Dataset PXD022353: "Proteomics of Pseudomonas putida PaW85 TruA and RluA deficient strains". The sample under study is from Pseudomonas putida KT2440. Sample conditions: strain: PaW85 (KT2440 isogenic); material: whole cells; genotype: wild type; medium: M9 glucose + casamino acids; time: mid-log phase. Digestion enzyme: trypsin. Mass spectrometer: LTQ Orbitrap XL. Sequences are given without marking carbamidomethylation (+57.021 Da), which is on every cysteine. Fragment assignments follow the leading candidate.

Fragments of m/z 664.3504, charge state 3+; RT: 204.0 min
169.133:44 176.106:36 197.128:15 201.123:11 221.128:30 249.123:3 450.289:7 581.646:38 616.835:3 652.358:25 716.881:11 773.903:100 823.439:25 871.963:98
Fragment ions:
169.133  internal PV-CO
197.128  internal PV
201.123  internal SL
221.128  a2
249.123  b2
450.289  y8++
581.646  y16+++
616.835  y11++
652.358  y12++
716.881  y13++
773.903  y14++
823.439  y15++
871.963  y16++
Interpretation: FTPVNEAMSDVVSLGLRR - 90%
Elemental formula: C86H143N25O27S | Calculated monoisotopic mass: 1990.0306 Da | Precursor mass error: -0.6 ppm | Matched intensity: 92% | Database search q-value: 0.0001 | Protein match: Soluble lytic transglycosylase (PP_2130, Q88L07)